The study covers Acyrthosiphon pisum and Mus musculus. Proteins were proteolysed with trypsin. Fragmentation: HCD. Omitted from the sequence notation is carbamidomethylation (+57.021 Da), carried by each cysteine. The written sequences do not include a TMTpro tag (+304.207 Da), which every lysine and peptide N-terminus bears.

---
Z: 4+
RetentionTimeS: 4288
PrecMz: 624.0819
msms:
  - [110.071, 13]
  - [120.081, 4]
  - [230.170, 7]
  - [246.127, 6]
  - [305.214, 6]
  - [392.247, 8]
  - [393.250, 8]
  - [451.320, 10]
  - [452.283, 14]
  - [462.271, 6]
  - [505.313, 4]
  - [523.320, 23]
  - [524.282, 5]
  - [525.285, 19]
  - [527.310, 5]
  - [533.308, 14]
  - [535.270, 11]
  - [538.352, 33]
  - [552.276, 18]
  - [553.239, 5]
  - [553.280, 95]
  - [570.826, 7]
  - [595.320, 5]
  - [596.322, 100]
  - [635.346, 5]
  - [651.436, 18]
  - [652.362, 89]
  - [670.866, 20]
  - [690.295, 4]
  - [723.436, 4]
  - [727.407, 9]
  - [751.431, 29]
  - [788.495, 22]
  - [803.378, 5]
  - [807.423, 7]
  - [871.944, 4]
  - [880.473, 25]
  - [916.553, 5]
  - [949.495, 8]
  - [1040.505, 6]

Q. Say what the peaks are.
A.
- y1, 451.32
- y2, 538.35
- y3, 651.44
- y4, 788.50
- y5, 916.55
- y6++, 527.31
- y7++, 570.83
- y8++, 635.35
- y9++, 670.87
- y10++, 727.41
- y11++, 807.42
- y12++, 871.94
- b1, 452.28
- b2, 523.32
- b3, 652.36
- b4, 751.43
- b5, 880.47
- b6, 1040.51
- b2-H2O, 505.31
- a4, 723.44
- H immonium, 110.07
- F immonium, 120.08
- intact tag, 305.21

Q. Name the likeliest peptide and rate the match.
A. FAEVECLAESHQHLSK
Chance of being right: 0.99
Alternative assignments: none close

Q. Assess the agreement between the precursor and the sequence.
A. Using the theoretical m/z of 624.0817, one obtains an error of +0.2 ppm.